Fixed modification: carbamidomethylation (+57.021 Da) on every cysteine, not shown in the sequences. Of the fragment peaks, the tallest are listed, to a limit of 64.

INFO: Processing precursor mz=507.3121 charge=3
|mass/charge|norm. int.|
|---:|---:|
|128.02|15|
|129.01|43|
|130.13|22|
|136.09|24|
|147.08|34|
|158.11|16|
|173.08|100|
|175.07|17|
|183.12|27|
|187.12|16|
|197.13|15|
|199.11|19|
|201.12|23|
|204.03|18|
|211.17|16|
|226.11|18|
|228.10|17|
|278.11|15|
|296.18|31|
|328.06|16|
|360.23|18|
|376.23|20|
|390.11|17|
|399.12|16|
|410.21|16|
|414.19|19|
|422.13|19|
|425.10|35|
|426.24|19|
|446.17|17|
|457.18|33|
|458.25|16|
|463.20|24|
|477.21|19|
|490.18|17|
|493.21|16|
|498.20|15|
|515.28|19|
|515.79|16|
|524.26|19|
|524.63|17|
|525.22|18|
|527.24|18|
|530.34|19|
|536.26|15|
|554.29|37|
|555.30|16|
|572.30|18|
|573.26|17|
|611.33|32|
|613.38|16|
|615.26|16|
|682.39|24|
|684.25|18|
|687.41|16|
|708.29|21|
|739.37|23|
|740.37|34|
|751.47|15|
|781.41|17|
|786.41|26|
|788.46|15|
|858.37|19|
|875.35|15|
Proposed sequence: SKPIITVVAGPPGVGK (confidence 0.99)
Chemical formula: C70H122N18O19
Calculated mass: 1518.9134 Da
Precursor error: +0.7 ppm
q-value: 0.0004
Observed mass: 1518.914 Da
Residues the ladder does not order: S1-V7, G13-V14
Peak labels:
- 129.01: y1-H2O+
- 147.08: y1+
- 187.12: y2-NH3+
- 199.11: b2-NH3+
- 204.03: y2+
- 360.23: y4+
- 457.18: y5+
- 536.26: y6-H2O+
- 554.29: y6+
- 555.30: y6+ 13C
- 611.33: y7+
- 682.39: y8+
- 687.41: b15++
- 739.37: b7+
- 781.41: y9+

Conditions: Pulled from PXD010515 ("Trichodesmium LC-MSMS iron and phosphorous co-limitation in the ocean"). Taxonomy: Trichodesmium erythraeum IMS101. Recorded for this sample: strain: IMS101. Proteins were digested with trypsin. The spectra were recorded on Orbitrap Fusion. Expect fragment mass errors of up to 0.5 m/z.